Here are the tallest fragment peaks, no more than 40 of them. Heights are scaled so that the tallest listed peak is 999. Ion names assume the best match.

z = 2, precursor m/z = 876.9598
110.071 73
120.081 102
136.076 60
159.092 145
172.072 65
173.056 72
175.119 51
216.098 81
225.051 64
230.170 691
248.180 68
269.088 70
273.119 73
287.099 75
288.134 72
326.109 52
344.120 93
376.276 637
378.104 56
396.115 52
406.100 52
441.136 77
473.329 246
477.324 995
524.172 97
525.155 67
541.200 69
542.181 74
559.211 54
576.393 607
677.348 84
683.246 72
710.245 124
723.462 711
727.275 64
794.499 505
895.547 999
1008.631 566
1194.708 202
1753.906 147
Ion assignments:
120.081	imm. F
159.092	imm. W
172.072	internal GN
173.056	b2
216.098	internal NT
230.170	whole tag
269.088	b3-H2O
273.119	internal GNT
287.099	b3
288.134	internal TW
326.109	b4-H2O
344.120	b4
376.276	y1
441.136	b5-NH3
477.324	y2
541.200	b6-H2O
542.181	b6-NH3
559.211	b6
576.393	y3
723.462	y4
727.275	b7-H2O
794.499	y5
895.547	y6
1008.631	y7
1194.708	y8
What it could be:
  DGNGNTWLTAFVTK[TMT6plex]	0.99
Molecular formula: C76[13C]4H122N19[15N]O24 | Mass error: +0.3 ppm | Intensity explained: 84% | Bonds covered: 11 of 13 | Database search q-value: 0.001 | Source protein: Alpha-2-macroglobulin-like protein 1 (A2ML1, A8K2U0) | Protein's organism: Homo sapiens | Residues whose order the peaks leave open: D1-G2, N5-T6

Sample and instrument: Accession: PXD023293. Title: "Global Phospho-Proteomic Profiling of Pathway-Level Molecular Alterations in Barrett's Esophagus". The sample originates from Homo sapiens. The sample: material: esophageal biopsy; multiplexed: Barrett's esophagus, paired adjacent normal and non-Barrett's control biopsies. Enzyme used for proteolysis: trypsin. What were the spectra measured on? Q Exactive HF-X. Charge deconvolution was applied to those fragments whose charge was readable.